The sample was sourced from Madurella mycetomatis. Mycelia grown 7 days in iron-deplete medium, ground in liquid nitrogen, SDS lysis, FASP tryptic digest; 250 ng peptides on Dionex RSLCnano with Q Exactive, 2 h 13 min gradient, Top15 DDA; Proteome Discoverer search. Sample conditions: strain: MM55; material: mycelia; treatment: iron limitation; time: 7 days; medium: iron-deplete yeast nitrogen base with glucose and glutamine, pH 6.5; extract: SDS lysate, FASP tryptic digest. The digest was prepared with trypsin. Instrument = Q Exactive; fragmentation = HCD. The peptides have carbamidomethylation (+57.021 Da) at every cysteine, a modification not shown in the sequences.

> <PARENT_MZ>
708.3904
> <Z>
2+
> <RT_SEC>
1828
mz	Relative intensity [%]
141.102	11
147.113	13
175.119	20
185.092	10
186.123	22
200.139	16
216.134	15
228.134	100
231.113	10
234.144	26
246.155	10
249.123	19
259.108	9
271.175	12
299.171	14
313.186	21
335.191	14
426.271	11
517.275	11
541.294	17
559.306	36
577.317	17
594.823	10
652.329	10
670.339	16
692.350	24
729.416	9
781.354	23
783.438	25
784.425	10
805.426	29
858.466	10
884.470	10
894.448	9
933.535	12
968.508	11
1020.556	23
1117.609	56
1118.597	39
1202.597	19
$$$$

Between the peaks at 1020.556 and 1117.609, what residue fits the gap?
Observed difference: 97.053. Matching residue: proline (P). Residue mass: 97.053.

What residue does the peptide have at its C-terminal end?
The residue is lysine (K).

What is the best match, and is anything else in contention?
GGLAPSKLDELTSK (0.99)

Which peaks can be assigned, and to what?
147.113 is y(1); 185.092 is int(PS); 200.139 is a(3); 216.134 is y(2)-H2O; 228.134 is b(3); 234.144 is y(2); 271.175 is a(4); 299.171 is b(4); 313.186 is int(PSK); 335.191 is y(3); 426.271 is int(PSKL); 541.294 is b(11)²⁺; 559.306 is y(10)²⁺; 577.317 is y(5); 594.823 is y(11)²⁺; 670.339 is int(PSKLDE); 692.350 is y(6); 805.426 is y(7); 968.508 is b(10); 1020.556 is y(9); 1117.609 is y(10)